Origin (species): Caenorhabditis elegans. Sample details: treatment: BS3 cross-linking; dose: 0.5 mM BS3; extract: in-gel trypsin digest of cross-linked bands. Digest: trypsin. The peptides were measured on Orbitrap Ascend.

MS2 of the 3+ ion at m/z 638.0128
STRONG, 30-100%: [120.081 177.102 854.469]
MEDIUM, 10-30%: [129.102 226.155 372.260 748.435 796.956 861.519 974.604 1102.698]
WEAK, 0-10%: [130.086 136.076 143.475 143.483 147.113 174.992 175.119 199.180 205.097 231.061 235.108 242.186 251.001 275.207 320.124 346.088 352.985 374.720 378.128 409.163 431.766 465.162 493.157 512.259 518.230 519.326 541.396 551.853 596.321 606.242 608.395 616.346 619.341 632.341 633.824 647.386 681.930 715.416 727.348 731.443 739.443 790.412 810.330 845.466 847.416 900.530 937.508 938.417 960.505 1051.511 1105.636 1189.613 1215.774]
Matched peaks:
m/z 147.113: y1 +K
m/z 275.207: y2 +K
m/z 372.260: y3 +P
m/z 519.326: y4 +F
m/z 647.386: y5 +Q
m/z 748.435: y6 +T
m/z 374.720: y6++
m/z 861.519: y7 +L
m/z 974.604: y8 +L
m/z 1102.698: y9 +K
m/z 551.853: y9++
m/z 1215.774: y10 +I
m/z 608.395: y10++
m/z 681.930: y11++ +F
m/z 739.443: y12++ +D
m/z 796.956: y13++ +D
m/z 854.469: y14++ +D
m/z 205.097: b2 +GF
m/z 320.124: b3 +D
m/z 810.330: b7
m/z 938.417: b8 +K
m/z 1051.511: b9 +L
m/z 129.102: y1-H2O
m/z 130.086: y1-NH3
m/z 845.466: y14-H2O++
m/z 177.102: a2
m/z 632.341: precursor-NH3+++
m/z 226.155: int. PK
m/z 231.061: int. DD
m/z 242.186: int. IK
m/z 346.088: int. DDD
m/z 378.128: int. FDD
m/z 493.157: int. FDDD
m/z 120.081: immonium F
Rank 1: GFDDDFIKLLTQFPKK
Reliability: confident
Modifications: none | Molecular formula: C91H138N20O25 | Share of listed intensity explained: 85% | Bond coverage: 14 of 15 | Protein: Zinc finger protein sdc-3 (sdc-3, P34706) | Location: 1864-1879 | Species: Caenorhabditis elegans | Order taken from the database: G1-F2